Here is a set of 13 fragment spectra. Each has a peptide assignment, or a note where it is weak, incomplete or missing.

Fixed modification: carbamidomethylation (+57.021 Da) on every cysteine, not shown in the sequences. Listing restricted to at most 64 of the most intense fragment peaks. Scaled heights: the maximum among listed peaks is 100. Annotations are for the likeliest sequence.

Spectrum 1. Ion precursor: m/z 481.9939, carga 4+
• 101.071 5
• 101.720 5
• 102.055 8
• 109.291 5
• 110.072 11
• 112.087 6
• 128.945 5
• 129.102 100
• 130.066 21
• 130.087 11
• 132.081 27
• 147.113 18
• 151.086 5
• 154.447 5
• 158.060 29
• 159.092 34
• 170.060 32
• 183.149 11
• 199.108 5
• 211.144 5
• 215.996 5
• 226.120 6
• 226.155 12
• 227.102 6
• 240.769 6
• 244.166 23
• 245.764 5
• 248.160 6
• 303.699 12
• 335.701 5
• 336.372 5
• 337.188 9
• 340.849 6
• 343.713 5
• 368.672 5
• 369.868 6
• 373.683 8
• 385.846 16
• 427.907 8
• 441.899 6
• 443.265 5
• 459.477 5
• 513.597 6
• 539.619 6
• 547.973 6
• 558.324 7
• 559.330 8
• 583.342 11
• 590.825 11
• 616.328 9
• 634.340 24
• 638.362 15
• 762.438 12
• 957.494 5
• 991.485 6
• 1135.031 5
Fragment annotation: nothing assigned
Leading candidate: unidentified

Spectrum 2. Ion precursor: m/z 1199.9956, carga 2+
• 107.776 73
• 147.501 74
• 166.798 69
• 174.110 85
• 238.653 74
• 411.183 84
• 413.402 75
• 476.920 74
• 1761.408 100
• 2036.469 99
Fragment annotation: nothing assigned
Leading candidate: unidentified

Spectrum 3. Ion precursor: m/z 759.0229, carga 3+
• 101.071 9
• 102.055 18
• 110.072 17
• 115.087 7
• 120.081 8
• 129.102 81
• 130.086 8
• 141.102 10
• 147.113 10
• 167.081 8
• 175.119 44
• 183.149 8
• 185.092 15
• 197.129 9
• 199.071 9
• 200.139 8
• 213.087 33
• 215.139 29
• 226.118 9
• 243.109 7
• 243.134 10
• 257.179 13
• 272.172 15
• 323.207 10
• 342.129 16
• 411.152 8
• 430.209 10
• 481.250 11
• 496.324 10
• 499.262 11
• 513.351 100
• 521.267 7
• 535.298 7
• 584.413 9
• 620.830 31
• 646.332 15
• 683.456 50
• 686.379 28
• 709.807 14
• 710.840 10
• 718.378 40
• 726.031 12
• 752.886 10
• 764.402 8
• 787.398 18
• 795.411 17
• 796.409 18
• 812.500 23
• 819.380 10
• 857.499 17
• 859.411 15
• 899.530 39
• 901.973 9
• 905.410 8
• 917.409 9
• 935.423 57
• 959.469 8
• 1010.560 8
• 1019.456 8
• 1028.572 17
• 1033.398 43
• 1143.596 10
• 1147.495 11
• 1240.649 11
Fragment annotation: nothing assigned
Leading candidate: unidentified

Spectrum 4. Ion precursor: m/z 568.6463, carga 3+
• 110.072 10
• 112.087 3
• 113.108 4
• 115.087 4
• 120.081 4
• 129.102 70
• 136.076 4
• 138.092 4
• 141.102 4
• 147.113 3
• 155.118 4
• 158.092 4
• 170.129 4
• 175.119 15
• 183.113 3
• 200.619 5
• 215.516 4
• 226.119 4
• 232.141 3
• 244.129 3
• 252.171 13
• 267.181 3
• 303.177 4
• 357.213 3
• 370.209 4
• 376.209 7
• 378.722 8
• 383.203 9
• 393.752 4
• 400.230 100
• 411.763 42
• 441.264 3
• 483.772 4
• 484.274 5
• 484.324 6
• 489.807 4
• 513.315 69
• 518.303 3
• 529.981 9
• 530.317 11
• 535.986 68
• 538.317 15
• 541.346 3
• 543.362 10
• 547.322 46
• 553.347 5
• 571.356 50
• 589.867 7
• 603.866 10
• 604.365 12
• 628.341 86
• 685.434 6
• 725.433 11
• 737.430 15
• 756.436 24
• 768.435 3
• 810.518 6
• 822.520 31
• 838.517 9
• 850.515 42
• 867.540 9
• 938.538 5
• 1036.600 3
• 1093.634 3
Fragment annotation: nothing assigned
Leading candidate: unknown

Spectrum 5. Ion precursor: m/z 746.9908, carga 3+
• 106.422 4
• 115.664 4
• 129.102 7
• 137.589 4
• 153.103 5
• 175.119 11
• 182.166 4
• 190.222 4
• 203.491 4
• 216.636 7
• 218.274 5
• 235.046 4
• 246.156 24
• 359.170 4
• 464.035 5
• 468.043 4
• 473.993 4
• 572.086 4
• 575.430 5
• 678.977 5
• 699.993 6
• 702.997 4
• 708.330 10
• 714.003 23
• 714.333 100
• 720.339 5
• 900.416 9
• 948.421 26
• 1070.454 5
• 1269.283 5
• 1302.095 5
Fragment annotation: nothing assigned
Leading candidate: no confident match

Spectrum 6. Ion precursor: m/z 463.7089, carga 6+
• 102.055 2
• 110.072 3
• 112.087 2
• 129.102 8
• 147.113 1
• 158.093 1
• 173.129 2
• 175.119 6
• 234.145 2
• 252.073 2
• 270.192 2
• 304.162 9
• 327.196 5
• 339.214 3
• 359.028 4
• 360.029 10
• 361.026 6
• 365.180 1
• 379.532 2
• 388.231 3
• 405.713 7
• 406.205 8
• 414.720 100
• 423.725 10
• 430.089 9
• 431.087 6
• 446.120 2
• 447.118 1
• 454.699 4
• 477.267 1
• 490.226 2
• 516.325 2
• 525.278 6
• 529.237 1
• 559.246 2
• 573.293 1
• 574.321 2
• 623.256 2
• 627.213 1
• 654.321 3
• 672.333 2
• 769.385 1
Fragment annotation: nothing assigned
Leading candidate: unassigned

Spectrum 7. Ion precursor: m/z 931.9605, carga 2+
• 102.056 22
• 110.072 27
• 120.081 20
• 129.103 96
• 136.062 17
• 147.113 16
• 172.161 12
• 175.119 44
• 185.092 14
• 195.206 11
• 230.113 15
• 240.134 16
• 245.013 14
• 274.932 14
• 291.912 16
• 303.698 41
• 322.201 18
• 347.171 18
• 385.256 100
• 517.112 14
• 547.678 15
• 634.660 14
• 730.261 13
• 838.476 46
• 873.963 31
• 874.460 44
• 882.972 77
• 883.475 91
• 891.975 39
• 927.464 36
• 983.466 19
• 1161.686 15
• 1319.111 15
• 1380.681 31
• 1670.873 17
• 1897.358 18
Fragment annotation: nothing assigned
Leading candidate: unidentified

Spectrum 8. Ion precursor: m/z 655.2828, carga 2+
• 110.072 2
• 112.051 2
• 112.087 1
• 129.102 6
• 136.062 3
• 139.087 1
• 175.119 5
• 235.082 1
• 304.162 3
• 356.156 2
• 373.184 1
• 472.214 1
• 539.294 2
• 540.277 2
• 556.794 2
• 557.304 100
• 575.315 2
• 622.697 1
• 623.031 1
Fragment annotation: nothing assigned
Leading candidate: none found

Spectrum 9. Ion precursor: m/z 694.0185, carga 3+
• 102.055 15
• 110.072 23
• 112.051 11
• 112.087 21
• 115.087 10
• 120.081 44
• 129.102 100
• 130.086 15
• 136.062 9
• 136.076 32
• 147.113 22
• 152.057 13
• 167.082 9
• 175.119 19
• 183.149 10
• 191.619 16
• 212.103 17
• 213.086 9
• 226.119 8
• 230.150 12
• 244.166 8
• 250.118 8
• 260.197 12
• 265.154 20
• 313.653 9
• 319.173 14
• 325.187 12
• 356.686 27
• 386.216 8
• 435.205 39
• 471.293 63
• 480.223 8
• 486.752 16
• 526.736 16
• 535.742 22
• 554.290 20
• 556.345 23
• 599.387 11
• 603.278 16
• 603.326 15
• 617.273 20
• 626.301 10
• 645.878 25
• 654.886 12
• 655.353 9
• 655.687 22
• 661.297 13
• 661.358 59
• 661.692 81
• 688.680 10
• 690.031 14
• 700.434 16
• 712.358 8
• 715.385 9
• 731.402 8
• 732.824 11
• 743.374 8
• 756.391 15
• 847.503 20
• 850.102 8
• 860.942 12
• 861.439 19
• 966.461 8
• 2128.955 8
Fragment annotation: y1-H2O = 129.102, parent-H3PO4+++ iso1 = 661.692, y4 = 471.293, parent-H3PO4+++ = 661.358, immonium F = 120.081, b6++ = 435.205, immonium Y = 136.076, b8++ = 535.742, y1 = 147.113, immonium R-NH3 = 112.087, y9-NH3++ = 554.290, b4-H3PO4++ = 265.154, y7 = 847.503, b9++ = 617.273, internal-PN = 212.103, b8-H2O++ = 526.736, b3-H3PO4++ = 191.619, y6 = 700.434, b8-H3PO4++ = 486.752, immonium E = 102.055, b12-H3PO4++ = 756.391, y1-NH3 = 130.086, y2 = 260.197, internal-PNL = 325.187, internal-TK = 230.150, y5 = 599.387, b11-NH3++ = 732.824, b6-H3PO4++ = 386.216
Leading candidate: RRS[Phospho]FLESNYFTKPNLK
P(correct): 99%

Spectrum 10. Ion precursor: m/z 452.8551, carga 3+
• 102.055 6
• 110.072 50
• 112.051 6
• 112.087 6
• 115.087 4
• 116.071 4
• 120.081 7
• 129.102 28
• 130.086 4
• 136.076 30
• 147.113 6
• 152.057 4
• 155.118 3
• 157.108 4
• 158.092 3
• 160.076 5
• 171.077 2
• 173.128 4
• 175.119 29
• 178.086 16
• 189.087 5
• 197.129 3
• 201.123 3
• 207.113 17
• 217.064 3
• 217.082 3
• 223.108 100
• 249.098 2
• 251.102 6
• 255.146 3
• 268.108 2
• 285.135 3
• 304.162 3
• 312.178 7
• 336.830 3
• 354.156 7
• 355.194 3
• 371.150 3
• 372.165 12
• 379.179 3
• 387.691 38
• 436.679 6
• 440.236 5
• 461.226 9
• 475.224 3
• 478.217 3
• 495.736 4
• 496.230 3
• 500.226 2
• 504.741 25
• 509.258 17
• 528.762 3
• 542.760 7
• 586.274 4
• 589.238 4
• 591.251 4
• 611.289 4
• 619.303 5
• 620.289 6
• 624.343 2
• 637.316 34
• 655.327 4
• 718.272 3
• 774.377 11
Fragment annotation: a2 = 223.108, immonium H = 110.072, y6-H3PO4++ = 387.691, y5-H3PO4 = 637.316, immonium Y = 136.076, y1 = 175.119, y8-H3PO4++ = 504.741, y4-H3PO4 = 509.258, internal-SFH = 372.165, y6-H3PO4 = 774.377, y7-H3PO4++ = 461.226, internal-SFH-H2O = 354.156, immonium F = 120.081, y2 = 312.178, immonium R-NH3 = 112.087, b2 = 251.102, y6++ = 436.679, y3 = 440.236, y1-H2O = 157.108, y9-H3PO4++ = 586.274, y1-NH3 = 158.092, internal-FH = 285.135, y5-NH3 = 718.272, internal-SFHQ = 500.226
Leading candidate: SYSFHQS[Phospho]QHR
P(correct): 99%

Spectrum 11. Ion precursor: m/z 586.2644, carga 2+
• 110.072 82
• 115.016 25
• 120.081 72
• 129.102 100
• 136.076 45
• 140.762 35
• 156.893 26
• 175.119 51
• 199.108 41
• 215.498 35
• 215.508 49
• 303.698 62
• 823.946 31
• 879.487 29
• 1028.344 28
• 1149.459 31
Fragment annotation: nothing assigned
Leading candidate: not identified

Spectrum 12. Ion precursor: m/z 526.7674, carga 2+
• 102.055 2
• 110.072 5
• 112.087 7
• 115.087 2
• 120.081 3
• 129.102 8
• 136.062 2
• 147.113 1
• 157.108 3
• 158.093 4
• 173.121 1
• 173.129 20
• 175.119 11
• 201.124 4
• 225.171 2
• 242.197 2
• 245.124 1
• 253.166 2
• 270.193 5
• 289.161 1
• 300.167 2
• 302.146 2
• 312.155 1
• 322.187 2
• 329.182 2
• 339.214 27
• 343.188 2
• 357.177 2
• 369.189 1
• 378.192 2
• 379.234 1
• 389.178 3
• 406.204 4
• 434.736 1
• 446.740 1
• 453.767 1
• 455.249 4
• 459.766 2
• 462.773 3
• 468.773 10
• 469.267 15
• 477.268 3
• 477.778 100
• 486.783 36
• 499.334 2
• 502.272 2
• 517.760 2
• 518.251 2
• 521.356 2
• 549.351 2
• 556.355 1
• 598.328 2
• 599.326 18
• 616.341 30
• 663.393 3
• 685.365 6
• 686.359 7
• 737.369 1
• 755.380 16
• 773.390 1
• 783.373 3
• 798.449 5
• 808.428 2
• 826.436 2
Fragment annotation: parent-H3PO4++ = 477.778, y5 = 616.341, b3-H3PO4 = 339.214, y5-NH3 = 599.326, y1 = 175.119, immonium R-NH3 = 112.087, y6-H3PO4 = 685.365, b2 = 270.193, y7-H3PO4 = 798.449, y1-NH3 = 158.093, y6 = 783.373, y1-H2O = 157.108, b6++ = 389.178, y6-H3PO4++ = 343.188, y5-NH3++ = 300.167, a2 = 242.197, b5-H2O++ = 302.146, y5-H2O = 598.328, parent-H2O++ = 517.760, parent-NH3++ = 518.251, b2-NH3 = 253.166
Leading candidate: RLS[Phospho]SPRTR
P(correct): 75%
Alternative assignments: another sequence or form [25%]

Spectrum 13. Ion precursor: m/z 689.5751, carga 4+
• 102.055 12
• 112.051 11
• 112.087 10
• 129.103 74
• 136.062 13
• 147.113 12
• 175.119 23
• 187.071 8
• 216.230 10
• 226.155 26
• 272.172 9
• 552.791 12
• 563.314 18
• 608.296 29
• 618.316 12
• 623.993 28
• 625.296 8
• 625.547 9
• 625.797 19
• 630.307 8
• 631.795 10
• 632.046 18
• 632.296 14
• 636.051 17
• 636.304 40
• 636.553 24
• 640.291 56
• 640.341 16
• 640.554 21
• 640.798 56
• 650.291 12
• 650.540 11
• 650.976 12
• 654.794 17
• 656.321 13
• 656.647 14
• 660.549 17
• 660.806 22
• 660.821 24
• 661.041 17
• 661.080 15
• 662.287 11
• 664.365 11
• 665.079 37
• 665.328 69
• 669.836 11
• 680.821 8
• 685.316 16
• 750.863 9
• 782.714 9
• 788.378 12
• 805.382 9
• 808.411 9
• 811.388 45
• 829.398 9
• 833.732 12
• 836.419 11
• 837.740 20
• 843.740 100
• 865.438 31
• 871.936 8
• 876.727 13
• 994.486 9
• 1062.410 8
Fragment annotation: nothing assigned
Leading candidate: no peptide assigned

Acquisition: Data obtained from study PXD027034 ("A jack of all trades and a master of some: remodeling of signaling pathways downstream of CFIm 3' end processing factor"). Organism: Homo sapiens. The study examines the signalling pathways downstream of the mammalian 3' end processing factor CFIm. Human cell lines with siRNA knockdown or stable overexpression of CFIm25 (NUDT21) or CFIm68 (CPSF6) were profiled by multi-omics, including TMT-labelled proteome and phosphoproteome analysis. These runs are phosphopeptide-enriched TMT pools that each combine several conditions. Spectrometer: Q Exactive HF.